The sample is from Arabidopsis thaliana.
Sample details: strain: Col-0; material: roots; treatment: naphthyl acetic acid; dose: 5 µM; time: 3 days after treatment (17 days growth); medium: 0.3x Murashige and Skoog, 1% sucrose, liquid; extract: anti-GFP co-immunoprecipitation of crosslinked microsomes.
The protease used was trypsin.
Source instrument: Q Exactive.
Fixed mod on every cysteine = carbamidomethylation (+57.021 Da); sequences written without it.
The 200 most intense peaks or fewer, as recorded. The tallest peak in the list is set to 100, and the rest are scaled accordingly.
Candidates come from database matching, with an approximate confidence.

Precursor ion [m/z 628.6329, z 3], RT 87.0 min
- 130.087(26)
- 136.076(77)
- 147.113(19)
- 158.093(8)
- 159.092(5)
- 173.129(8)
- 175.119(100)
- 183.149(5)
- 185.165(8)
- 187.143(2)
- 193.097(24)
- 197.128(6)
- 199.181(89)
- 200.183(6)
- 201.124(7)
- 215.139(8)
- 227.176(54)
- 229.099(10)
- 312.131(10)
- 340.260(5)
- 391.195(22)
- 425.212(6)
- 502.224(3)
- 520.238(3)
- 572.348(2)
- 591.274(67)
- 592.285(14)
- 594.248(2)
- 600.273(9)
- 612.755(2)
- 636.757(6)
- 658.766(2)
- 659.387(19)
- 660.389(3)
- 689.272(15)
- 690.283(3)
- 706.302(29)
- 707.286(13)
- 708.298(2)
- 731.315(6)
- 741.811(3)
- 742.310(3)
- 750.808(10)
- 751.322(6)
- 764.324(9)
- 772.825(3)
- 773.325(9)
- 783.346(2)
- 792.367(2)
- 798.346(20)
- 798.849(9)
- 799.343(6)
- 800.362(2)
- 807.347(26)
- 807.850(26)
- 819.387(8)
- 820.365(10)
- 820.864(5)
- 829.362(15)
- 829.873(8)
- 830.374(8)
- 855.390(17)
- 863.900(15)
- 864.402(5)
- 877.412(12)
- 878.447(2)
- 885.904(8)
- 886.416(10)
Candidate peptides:
* ILLLCCEKNCEEFR (prob. 90%)
Chemical formula: C79H130N22O25S3
Calculated monoisotopic mass: 1882.8740 Da
Bonds covered: 4 of 13
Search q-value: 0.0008
Peaks accounted for:
m/z 158.09: y1-17
m/z 175.12: y1
m/z 199.18: a2
m/z 200.18: a2 13C
m/z 227.18: b2
m/z 340.26: b3
m/z 772.83: y11(2+)
m/z 829.36: y12(2+)
m/z 855.39: b13(2+)
m/z 885.90: y13(2+)